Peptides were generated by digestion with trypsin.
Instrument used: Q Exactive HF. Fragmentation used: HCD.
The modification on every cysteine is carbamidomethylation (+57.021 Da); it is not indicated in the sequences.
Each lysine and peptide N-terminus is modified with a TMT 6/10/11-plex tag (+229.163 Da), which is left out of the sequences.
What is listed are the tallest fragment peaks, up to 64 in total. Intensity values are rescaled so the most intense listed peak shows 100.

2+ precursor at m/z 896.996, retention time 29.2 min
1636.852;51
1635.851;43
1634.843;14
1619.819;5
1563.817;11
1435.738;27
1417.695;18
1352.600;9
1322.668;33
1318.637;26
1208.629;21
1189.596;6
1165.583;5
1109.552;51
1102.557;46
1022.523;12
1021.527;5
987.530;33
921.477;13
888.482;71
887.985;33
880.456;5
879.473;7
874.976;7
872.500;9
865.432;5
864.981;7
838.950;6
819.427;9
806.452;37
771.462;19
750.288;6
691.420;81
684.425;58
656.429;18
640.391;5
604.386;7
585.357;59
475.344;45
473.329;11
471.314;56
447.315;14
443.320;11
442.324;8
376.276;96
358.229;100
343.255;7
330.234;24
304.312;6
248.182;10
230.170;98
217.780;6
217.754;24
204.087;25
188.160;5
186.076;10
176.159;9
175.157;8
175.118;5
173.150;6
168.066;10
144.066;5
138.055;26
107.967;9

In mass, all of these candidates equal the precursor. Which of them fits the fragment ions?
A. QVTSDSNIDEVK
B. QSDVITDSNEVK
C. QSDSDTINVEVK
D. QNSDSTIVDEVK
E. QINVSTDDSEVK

E; QINVSTDDSEVK. Matching the b and y ions to the spectrum gives 8 for A, 9 for B, 8 for C, 8 for D and 22 for E.

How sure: probable, 90%
Peak identities: 376.28 is y1; 475.34 is y2; 604.39 is y3; 691.42 is y4; 806.45 is y5; 921.48 is y6; 1022.52 is y7; 1109.55 is y8; 1208.63 is y9; 1322.67 is y10; 1435.74 is y11; 358.23 is b1; 471.31 is b2; 585.36 is b3; 684.43 is b4; 771.46 is b5; 872.50 is b6; 987.53 is b7; 1102.56 is b8; 1189.60 is b9; 1318.64 is b10; 1417.70 is b11; 330.23 is a1; 443.32 is a2; 656.43 is a4; 887.99 is precursor-H2O^2+; 888.48 is precursor-NH3^2+; 230.17 is tag ion